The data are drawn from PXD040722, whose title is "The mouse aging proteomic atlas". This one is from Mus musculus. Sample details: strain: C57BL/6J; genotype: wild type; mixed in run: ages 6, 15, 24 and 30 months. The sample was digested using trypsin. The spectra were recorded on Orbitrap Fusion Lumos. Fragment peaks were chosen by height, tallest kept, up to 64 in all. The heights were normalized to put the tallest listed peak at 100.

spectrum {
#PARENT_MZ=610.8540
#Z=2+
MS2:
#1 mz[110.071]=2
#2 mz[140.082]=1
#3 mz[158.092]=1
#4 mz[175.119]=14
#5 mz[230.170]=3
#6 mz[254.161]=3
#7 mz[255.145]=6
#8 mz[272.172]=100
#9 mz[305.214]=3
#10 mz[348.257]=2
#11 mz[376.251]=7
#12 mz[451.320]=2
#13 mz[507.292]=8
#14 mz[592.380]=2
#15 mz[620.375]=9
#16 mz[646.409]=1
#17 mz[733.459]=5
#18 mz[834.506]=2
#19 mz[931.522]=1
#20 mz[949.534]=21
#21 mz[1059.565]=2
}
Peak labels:
- y1 +R, 175.119
- y2 +P, 272.172
- b1 +(tmtpro)-A, 376.251
- b2 +M, 507.292
- b3 +L, 620.375
- b4 +L, 733.459
- b5 +T, 834.506
- b6 +D, 949.534
- y1-NH3, 158.092
- y2-H2O, 254.161
- y2-NH3, 255.145
- b6-H2O, 931.522
- a1, 348.257
- a3, 592.380
- whole tag, 305.214
Best candidate: (tmtpro)-AMLLTDPR
Assignment confidence: 0.99
PTMs: a TMTpro tag on the N-terminus
Monoisotopic mass: 1219.6919 Da
Error: +1.2 ppm
Intensity explained: 94%
Backbone bonds with an ion: 7 of 7
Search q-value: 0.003
Stretches of unproven order: none